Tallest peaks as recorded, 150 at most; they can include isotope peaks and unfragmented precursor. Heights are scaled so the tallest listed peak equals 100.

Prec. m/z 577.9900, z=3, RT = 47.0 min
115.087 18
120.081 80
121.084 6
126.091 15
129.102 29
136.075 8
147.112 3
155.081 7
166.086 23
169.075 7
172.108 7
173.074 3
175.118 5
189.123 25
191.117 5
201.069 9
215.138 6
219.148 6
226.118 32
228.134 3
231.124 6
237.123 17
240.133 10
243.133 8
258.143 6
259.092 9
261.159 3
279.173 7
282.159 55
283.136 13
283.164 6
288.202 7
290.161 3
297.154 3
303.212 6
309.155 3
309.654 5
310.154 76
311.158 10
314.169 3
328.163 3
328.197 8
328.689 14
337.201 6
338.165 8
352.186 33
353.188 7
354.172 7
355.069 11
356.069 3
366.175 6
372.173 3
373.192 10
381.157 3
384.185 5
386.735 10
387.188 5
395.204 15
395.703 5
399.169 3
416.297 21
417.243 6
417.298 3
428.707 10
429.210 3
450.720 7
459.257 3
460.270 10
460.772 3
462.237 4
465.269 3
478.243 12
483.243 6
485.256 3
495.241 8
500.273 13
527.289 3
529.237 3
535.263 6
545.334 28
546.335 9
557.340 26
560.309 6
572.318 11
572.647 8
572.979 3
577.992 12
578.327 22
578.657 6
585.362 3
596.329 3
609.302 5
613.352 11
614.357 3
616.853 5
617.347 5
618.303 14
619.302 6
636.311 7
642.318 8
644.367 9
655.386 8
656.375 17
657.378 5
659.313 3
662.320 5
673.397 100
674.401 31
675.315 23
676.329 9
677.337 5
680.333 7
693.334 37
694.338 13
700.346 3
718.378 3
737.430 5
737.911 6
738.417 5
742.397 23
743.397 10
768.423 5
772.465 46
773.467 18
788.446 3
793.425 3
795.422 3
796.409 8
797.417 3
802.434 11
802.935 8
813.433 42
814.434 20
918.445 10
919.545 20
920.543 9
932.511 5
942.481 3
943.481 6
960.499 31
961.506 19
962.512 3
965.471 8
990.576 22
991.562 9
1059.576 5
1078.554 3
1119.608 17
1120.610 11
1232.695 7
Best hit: KEEIIEAFVQELRK - 99%
Mods: none
Chemical formula: C78H130N20O24
Monoisotopic mass: 1730.9567 Da
Bond coverage: 13 of 13
From protein: Vasodilator-stimulated phosphoprotein (VASP, P50552)
Position in protein: 363-376
Observed mass: 1730.948 Da
Explained peaks:
| m/z | ion |
|---|---|
| 120.081 | Imm-F |
| 121.084 | Imm-F iso1 |
| 129.102 | y1-H2O |
| 147.112 | y1 |
| 215.138 | int(EI-CO) |
| 228.134 | int(VQ) |
| 240.133 | b2-H2O |
| 243.133 | int(EI) |
| 258.143 | b2 |
| 259.092 | int(EE) |
| 303.212 | y2 |
| 314.169 | int(IEA) |
| 328.197 | y5-H2O^2+ |
| 328.689 | y5-NH3^2+ |
| 337.201 | y5^2+ |
| 372.173 | int(EEI) |
| 386.735 | y6^2+ |
| 387.188 | b3 |
| 416.297 | y3 |
| 417.298 | y3 iso1 |
| 460.270 | y7^2+ |
| 460.772 | y7^2+ iso1 |
| 483.243 | b4-NH3 |
| 485.256 | int(EEII) |
| 500.273 | b4 |
| 527.289 | int(QELR) |
| 545.334 | y4 |
| 546.335 | y4 iso1 |
| 560.309 | y9^2+ |
| 572.318 | prec-NH3^3+ |
| 577.992 | prec^3+ |
| 578.327 | prec^3+ iso1 |
| 578.657 | prec^3+ iso2 |
| 585.362 | a5 |
| 596.329 | b5-NH3 |
| 613.352 | b5 |
| 614.357 | b5 iso1 |
| 616.853 | y10^2+ |
| 655.386 | y5-H2O |
| 656.375 | y5-NH3 |
| 657.378 | y5-NH3 iso1 |
| 673.397 | y5 |
| 674.401 | y5 iso1 |
| 737.911 | y12^2+ |
| 738.417 | y12^2+ iso1 |
| 742.397 | b6 |
| 743.397 | b6 iso1 |
| 772.465 | y6 |
| 773.467 | y6 iso1 |
| 793.425 | b13^2+ |
| 795.422 | b7-H2O |
| 796.409 | b7-NH3 |
| 797.417 | b7-NH3 iso1 |
| 802.434 | y13^2+ |
| 802.935 | y13^2+ iso1 |
| 813.433 | b7 |
| 814.434 | b7 iso1 |
| 919.545 | y7 |
| 920.543 | y7 iso1 |
| 932.511 | a8 |
| 942.481 | b8-H2O |
| 943.481 | b8-NH3 |
| 960.499 | b8 |
| 961.506 | b8 iso1 |
| 962.512 | b8 iso2 |
| 990.576 | y8 |
| 1059.576 | b9 |
| 1119.608 | y9 |
| 1120.610 | y9 iso1 |
| 1232.695 | y10 |

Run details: The sample was sourced from Homo sapiens. The peptide ions were fragmented by HCD.